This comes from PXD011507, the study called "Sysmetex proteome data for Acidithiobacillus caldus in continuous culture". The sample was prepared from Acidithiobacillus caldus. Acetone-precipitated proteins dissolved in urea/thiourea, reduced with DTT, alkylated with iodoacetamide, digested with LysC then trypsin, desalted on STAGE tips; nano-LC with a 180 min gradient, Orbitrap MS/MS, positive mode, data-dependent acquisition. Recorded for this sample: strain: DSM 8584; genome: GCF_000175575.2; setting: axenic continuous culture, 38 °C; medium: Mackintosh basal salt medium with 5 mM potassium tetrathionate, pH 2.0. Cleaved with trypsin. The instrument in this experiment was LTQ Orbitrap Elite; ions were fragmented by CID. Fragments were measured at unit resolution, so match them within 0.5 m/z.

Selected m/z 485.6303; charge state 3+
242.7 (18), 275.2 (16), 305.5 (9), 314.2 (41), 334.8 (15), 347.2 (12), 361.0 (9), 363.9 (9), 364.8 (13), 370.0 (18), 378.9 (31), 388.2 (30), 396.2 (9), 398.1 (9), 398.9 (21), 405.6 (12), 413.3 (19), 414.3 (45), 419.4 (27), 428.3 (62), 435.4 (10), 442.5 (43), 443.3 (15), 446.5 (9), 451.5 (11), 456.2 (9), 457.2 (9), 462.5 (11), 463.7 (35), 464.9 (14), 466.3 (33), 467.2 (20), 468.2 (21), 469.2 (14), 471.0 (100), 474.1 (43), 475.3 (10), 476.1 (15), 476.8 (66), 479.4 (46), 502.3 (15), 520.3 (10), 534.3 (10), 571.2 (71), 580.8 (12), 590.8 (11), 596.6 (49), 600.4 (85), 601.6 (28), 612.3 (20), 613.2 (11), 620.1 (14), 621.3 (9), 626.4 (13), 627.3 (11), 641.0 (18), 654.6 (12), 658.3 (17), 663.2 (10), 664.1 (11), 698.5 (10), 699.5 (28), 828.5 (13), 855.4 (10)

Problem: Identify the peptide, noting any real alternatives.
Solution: LRKNDEVIVLAGK
Match confidence: confident

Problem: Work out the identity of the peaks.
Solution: y3 275.2, b5^2+ 314.2, b6^2+ 378.9, y4 388.2, b7^2+ 428.3, b9^2+ 534.3, b10^2+ 590.8, y6 600.4, y6 isotope 601.6, b11^2+ 626.4, y7 699.5, y8 828.5, b7 855.4

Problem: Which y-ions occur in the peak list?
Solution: y3, y4, y6, y7 and y8.